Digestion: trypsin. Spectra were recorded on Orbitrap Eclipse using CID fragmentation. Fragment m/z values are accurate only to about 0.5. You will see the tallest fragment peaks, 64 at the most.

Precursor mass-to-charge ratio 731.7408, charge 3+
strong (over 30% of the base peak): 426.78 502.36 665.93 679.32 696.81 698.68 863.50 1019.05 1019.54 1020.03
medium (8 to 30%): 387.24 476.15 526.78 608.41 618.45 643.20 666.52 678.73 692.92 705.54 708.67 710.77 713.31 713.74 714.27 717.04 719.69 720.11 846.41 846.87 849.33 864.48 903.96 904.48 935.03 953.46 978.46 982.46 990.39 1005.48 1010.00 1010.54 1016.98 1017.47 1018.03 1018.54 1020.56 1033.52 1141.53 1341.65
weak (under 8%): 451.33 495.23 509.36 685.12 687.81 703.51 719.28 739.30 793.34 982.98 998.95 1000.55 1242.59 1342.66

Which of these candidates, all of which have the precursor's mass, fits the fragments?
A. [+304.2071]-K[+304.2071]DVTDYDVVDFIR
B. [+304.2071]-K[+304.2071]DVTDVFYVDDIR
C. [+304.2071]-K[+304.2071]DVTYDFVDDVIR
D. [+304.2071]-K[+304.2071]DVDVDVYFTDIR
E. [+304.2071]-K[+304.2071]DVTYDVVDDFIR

[+304.2071]-K[+304.2071]DVTYDFVDDVIR, option C. Count of matched b and y ions: 10 for A, 8 for B, 17 for C, 6 for D and 12 for E.

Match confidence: 0.99
Interpreted peaks: 387.24 [y3]; 426.78 [b2++]; 502.36 [y4]; 526.78 [b4++]; 608.41 [b5++]; 665.93 [b6++]; 739.30 [b7++]; 846.87 [b9++]; 863.50 [y7]; 864.48 [y7 isotope]; 903.96 [b10++]; 953.46 [b11++]; 978.46 [y8]; 1010.00 [b12++]; 1141.53 [y9]; 1242.59 [y10]; 1341.65 [y11]; 1342.66 [y11 isotope]